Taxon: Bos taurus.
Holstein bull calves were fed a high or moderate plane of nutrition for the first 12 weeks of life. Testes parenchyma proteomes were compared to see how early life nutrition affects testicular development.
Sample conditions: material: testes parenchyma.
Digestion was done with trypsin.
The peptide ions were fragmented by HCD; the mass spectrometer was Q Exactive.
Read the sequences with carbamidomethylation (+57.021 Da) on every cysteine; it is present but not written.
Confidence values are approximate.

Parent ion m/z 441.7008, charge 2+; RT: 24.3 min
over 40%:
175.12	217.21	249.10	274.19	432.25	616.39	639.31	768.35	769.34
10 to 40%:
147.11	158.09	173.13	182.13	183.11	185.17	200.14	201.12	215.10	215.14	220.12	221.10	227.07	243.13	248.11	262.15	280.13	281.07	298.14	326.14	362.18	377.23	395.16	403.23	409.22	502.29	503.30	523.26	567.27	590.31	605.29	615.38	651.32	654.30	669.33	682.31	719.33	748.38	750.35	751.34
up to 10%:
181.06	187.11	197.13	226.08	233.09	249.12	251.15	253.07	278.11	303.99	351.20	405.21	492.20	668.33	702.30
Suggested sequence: YNLDDSR (confidence 90%)
Calculated mass: 881.3879 Da
Error: -1.0 ppm
Backbone bonds with an ion: 5 of 6
Observed mass: 881.387 Da
Order not fixed by the main ion series: none
Fragment ions: y1 (175.12), y5 (605.29), y2 (262.15), y6 (719.33), y1-NH3 (158.09), y6-NH3 (702.30), y4 (492.20), b2 (278.11)